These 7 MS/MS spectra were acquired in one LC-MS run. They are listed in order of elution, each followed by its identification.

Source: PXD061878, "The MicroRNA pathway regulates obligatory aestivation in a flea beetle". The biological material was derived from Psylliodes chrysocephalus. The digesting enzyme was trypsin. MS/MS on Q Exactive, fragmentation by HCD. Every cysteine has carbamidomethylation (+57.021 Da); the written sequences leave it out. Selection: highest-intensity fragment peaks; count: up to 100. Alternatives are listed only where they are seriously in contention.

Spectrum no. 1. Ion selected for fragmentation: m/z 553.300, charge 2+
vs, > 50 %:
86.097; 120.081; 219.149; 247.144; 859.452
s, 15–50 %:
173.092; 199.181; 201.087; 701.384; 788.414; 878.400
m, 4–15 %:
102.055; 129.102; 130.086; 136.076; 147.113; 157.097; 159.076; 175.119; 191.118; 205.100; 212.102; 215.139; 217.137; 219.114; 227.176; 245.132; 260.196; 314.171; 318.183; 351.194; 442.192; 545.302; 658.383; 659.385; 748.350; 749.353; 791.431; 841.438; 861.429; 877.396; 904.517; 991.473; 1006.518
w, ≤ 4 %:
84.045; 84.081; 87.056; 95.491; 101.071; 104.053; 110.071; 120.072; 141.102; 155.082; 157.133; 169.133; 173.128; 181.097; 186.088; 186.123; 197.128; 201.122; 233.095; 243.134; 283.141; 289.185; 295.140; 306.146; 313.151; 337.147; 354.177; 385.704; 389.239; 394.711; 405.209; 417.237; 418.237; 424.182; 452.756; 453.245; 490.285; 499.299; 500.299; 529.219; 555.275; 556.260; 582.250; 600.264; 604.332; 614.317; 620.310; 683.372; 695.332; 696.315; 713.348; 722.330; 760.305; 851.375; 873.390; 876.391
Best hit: VFASPNTEIK (99%)
Fragment ions:
- 147.113: y1
- 260.196: y2
- 389.239: y3
- 490.285: y4
- 604.332: y5
- 701.384: y6
- 351.194: y6++
- 788.414: y7
- 394.711: y7++
- 859.452: y8
- 1006.518: y9
- 247.144: b2
- 318.183: b3
- 405.209: b4
- 129.102: y1-H2O
- 130.086: y1-NH3
- 683.372: y6-H2O
- 385.704: y7-H2O++
- 841.438: y8-H2O
- 219.149: a2
- 159.076: internal-AS
- 191.118: internal-FA-CO
- 212.102: internal-PN
- 215.139: internal-EI-CO
- 219.114: internal-FA
- 243.134: internal-EI
- 295.140: internal-PNT-H2O
- 306.146: internal-FAS
- 313.151: internal-PNT
- 442.192: internal-PNTE
- 555.275: internal-PNTEI
- 84.045: imm E-H2O
- 84.081: imm K-NH3
- 86.097: imm L/I
- 87.056: imm N
- 102.055: imm E
- 120.081: imm F

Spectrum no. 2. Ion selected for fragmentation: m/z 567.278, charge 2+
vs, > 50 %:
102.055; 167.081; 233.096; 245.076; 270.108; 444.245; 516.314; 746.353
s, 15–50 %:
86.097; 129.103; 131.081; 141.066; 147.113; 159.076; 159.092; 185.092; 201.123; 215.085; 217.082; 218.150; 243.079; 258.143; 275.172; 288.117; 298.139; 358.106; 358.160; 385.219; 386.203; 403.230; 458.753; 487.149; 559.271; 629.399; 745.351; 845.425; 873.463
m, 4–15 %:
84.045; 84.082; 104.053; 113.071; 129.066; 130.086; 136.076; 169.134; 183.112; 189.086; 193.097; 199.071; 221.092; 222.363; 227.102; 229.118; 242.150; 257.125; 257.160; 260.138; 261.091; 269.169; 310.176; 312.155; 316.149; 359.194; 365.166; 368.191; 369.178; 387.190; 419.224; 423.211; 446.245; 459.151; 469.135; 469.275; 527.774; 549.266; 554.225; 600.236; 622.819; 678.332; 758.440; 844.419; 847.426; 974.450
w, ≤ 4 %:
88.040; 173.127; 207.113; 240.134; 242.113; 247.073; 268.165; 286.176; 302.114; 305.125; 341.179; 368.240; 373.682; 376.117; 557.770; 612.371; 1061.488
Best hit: EMDELIQQK (99%)
Fragment ions:
- 147.113: y1
- 275.172: y2
- 403.230: y3
- 516.314: y4
- 629.399: y5
- 758.440: y6
- 873.463: y7
- 261.091: b2
- 376.117: b3
- 129.103: y1-H2O
- 130.086: y1-NH3
- 257.160: y2-H2O
- 258.143: y2-NH3
- 385.219: y3-H2O
- 386.203: y3-NH3
- 612.371: y5-NH3
- 243.079: b2-H2O
- 358.106: b3-H2O
- 487.149: b4-H2O
- 600.236: b5-H2O
- 102.055: a1
- 233.096: a2
- 358.160: internal-DEL
- 84.045: imm E-H2O
- 84.082: imm K-NH3
- 86.097: imm L/I
- 88.040: imm D
- 104.053: imm M
Apparently also in the isolation window: ASEVWDPEAK (2+), giving b2 159.076, y2 218.150, b3 288.117, b4 387.190, y4 444.245, y5 559.271, y6 745.351, y7 844.419

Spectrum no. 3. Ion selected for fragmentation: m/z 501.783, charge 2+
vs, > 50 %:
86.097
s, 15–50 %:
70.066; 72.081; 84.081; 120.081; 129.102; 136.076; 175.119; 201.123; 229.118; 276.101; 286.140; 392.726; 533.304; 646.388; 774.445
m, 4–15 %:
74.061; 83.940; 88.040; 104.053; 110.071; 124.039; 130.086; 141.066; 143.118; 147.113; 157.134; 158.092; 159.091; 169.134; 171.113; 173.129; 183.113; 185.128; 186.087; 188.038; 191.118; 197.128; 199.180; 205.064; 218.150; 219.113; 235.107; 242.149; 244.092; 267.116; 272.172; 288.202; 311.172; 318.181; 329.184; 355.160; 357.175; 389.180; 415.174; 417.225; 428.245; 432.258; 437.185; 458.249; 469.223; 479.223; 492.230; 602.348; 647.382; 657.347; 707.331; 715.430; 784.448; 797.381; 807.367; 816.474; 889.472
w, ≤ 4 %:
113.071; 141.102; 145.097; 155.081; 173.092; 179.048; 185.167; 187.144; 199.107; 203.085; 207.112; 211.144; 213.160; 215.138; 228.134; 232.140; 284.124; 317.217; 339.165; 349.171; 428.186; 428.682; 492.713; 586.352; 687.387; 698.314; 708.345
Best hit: IDGAITGSLR (99%)
Fragment ions:
- 175.119: y1
- 288.202: y2
- 432.258: y4
- 533.304: y5
- 646.388: y6
- 774.445: y8
- 889.472: y9
- 229.118: b2
- 286.140: b3
- 357.175: b4
- 158.092: y1-NH3
- 339.165: b4-H2O
- 201.123: a2
- 329.184: a4
- 242.149: internal-GAI
- 244.092: internal-DGA
- 74.061: imm T
- 86.097: imm L/I
- 88.040: imm D

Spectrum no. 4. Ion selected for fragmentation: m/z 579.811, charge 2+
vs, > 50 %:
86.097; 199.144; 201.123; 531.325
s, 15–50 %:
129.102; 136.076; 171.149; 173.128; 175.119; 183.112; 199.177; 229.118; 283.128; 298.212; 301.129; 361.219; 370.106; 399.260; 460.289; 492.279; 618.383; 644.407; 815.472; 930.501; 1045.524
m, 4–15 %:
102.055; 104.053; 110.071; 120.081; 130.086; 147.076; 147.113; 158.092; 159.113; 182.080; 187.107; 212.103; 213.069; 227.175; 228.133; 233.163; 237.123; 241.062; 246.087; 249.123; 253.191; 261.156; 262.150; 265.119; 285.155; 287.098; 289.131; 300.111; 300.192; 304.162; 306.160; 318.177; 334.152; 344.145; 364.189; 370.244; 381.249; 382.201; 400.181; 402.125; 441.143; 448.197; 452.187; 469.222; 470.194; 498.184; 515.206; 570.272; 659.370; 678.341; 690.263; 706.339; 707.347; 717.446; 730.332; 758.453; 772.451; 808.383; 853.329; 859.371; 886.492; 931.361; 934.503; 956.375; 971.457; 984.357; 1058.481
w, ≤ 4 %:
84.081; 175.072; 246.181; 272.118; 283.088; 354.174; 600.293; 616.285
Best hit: LDDGNIAVVSR (99%)
Fragment ions:
- 175.119: y1
- 262.150: y2
- 361.219: y3
- 460.289: y4
- 531.325: y5
- 644.407: y6
- 758.453: y7
- 815.472: y8
- 930.501: y9
- 1045.524: y10
- 229.118: b2
- 344.145: b3
- 515.206: b5
- 158.092: y1-NH3
- 498.184: b5-NH3
- 201.123: a2
- 285.155: internal-GNI
- 287.098: internal-DGN
- 400.181: internal-DGNI
- 402.125: internal-DDGN
- 86.097: imm L/I

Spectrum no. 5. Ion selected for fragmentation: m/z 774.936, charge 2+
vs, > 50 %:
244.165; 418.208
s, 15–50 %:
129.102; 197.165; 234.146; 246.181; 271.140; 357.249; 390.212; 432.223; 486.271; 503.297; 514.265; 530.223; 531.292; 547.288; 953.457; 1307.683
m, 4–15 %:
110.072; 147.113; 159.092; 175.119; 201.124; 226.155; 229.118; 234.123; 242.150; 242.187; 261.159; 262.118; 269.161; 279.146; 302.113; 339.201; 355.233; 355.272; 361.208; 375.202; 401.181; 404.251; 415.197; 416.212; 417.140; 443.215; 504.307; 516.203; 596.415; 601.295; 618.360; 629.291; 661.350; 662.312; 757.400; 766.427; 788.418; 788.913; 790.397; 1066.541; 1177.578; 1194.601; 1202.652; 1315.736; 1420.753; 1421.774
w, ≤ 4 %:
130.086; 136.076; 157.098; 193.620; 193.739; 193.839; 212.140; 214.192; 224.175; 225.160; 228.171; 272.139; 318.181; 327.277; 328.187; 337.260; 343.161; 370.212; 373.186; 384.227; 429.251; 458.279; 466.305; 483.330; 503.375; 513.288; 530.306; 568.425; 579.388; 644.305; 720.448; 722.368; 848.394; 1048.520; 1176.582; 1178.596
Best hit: KIIQLYEEQGISK (99%)
Fragment ions:
- 147.113: y1
- 234.146: y2
- 404.251: y4
- 661.350: y6
- 790.397: y7
- 953.457: y8
- 1066.541: y9
- 1194.601: y10
- 1307.683: y11
- 1420.753: y12
- 242.187: b2
- 355.272: b3
- 483.330: b4
- 596.415: b5
- 1202.652: b10
- 1315.736: b11
- 129.102: y1-H2O
- 130.086: y1-NH3
- 1048.520: y9-H2O
- 1176.582: y10-H2O
- 1177.578: y10-NH3
- 224.175: b2-H2O
- 225.160: b2-NH3
- 337.260: b3-H2O
- 466.305: b4-NH3
- 579.388: b5-NH3
- 214.192: a2
- 327.277: a3
- 766.427: p-NH3++
- 136.076: imm Y

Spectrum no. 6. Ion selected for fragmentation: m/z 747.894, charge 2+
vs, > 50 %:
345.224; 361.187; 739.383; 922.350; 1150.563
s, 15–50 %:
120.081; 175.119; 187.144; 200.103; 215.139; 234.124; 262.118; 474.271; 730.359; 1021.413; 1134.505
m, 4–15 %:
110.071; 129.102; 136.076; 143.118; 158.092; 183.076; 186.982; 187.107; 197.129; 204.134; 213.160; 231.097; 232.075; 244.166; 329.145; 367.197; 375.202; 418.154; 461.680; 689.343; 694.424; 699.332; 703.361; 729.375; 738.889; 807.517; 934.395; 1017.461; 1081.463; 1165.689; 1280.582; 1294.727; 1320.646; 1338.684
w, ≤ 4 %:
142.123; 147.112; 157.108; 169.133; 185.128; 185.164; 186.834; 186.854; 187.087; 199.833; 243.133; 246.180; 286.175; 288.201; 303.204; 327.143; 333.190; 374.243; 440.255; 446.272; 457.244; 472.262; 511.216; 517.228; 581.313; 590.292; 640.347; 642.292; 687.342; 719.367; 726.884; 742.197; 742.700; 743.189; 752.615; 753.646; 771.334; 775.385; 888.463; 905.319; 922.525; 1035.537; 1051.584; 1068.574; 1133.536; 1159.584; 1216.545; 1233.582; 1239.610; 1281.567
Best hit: RVFSNNGIFDGLR (99%)
Fragment ions:
- 175.119: y1
- 288.201: y2
- 345.224: y3
- 1239.610: y11
- 1338.684: y12
- 775.385: b7
- 888.463: b8
- 1035.537: b9
- 1150.563: b10
- 157.108: y1-H2O
- 158.092: y1-NH3
- 590.292: y5-NH3
- 472.262: b4-H2O
- 1133.536: b10-NH3
- 738.889: p-H2O++
- 739.383: p-NH3++
- 120.081: imm F

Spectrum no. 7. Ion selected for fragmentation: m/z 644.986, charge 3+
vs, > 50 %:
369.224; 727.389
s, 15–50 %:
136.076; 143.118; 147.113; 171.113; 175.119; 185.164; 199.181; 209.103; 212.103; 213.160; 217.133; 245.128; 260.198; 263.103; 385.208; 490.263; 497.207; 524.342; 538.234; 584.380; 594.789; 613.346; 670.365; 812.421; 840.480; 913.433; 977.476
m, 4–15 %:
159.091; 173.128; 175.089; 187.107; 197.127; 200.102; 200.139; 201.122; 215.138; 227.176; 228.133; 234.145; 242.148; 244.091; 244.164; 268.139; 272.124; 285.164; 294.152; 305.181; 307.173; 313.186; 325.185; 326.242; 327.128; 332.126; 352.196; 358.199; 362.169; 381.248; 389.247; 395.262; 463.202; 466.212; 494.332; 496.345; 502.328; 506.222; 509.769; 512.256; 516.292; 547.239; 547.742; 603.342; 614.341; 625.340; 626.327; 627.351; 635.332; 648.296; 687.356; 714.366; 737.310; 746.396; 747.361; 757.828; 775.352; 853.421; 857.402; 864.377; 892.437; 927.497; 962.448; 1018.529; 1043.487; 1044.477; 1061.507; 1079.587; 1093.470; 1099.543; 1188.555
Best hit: QRPTFGM(+15.99)GDSLGGPFPPR (99%)
Fragment ions:
- 175.119: y1
- 369.224: y3
- 516.292: y4
- 613.346: y5
- 307.173: y5++
- 670.365: y6
- 727.389: y7
- 840.480: y8
- 927.497: y9
- 1099.543: y11
- 285.164: b2
- 687.356: b6
- 1093.470: b10
- 547.239: b10++
- 352.196: y3-NH3
- 268.139: b2-NH3
- 538.234: b10-H2O++
- 1188.555: b11-H2O
- 212.103: internal-GGP
- 228.133: internal-LGG
- 325.185: internal-LGGP
Apparently also in the isolation window: AAVDAGYVPNDMQIGQTGK (3+), giving y1 147.113, b3 242.148, y3 305.181, y5 490.263, y6 603.342, b7 648.296, b8 747.361, y9 977.476